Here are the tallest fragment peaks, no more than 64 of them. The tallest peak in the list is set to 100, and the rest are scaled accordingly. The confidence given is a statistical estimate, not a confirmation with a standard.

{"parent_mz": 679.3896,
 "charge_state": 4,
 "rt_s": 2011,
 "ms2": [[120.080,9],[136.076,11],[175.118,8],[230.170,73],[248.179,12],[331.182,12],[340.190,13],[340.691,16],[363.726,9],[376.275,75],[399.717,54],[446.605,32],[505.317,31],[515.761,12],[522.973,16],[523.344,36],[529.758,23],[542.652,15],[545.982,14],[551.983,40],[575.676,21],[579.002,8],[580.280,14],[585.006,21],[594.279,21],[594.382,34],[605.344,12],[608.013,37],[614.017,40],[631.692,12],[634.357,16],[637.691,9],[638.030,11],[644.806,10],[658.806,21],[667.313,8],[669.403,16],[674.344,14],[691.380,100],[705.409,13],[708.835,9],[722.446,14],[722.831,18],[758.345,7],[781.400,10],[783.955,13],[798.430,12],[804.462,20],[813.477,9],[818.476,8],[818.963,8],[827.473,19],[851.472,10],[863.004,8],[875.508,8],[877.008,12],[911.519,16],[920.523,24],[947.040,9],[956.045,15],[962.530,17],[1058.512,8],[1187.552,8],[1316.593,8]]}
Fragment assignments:
immonium Y	136.076
cleaved tag	230.170
y1	376.275
b5³⁺	446.605
y2	505.317
b7³⁺	522.973
b8³⁺	551.983
b9³⁺	585.006
b10³⁺	614.017
y3	634.357
b11³⁺	637.691
b11³⁺ 13C	638.030
b5²⁺	669.403
y4	691.380
b7²⁺	783.955
y5	804.462
b8-NH3²⁺	818.963
b8²⁺	827.473
y6	875.508
b9²⁺	877.008
b10-H2O²⁺	911.519
b10²⁺	920.523
b11-H2O²⁺	947.040
b11²⁺	956.045
y7	962.530
Hits: {"(+229.16)-DK(+229.16)YK(+229.16)DTQSVSAIGEEK(+229.16)": "99%"}
Modifications: a TMT 6/10/11-plex tag on the N-terminus, a TMT 6/10/11-plex tag on K2, a TMT 6/10/11-plex tag on K4 and a TMT 6/10/11-plex tag on K16; Chemical formula: C108[13C]16H204N24[15N]4O38; Calculated mass: 2713.5310 Da; Error: -0.6 ppm; Backbone bonds with an ion: 10 of 15; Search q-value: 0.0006; Protein match: RNA-binding protein 28 (RBM28, Q9NW13); Location: 193-208; Taxon: Homo sapiens; Order not fixed by the main ion series: D1-D5, T6-Q7

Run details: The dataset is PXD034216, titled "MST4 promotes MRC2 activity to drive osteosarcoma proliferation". This one is from Homo sapiens. Experimental condition: strain: SaOS-2; material: osteosarcoma cells; tmt mix: MST4 overexpression and empty vector control, three replicates each. Proteins were cut into peptides with trypsin. Fragmentation by HCD; spectra measured on Orbitrap Fusion.